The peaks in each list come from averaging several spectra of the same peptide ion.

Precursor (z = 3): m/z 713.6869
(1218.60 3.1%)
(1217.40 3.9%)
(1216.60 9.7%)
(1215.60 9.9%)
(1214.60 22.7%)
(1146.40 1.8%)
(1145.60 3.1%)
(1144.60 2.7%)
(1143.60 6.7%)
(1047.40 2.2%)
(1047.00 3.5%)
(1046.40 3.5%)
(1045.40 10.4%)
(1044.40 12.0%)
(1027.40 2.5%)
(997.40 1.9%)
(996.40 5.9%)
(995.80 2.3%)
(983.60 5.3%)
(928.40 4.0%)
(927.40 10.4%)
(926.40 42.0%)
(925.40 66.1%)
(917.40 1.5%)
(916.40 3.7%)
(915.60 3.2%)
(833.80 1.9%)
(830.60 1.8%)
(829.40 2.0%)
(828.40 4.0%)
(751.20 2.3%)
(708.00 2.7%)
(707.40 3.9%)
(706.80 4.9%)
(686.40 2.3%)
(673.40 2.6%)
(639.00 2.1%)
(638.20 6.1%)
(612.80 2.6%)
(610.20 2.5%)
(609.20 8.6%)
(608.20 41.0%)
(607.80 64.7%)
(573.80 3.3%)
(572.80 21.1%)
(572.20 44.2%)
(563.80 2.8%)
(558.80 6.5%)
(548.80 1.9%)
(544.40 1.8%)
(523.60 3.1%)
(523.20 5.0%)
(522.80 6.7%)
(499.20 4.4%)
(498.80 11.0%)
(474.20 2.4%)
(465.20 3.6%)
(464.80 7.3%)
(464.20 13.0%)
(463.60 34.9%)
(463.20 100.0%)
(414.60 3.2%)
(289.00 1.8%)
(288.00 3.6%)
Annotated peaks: 474.20 y4, 828.40 y7, 925.40 y8, 463.20 y8(2+), 996.40 y9, 498.80 y9(2+), 612.80 y11(2+), 1044.40 b9, 522.80 b9(2+), 1143.60 b10, 572.20 b10(2+), 1214.60 b11, 607.80 b11(2+), 829.40 y7 isotope, 997.40 y9 isotope, 1144.60 b10 isotope, 1215.60 b11 isotope
What it could be:
1. APLMMEEIEVAPPQEGEIR | 0.99
PTMs: none | Elemental formula: C92H151N23O31S2 | Calculated mass: 2138.0388 Da | Bond coverage: 6 of 18 | Order taken from the database: A1-I8, P13-E15, G16-R19

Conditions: The sample under study is from Danio rerio. MS/MS fragmentation: CID. Fragment tolerance: 0.5 m/z.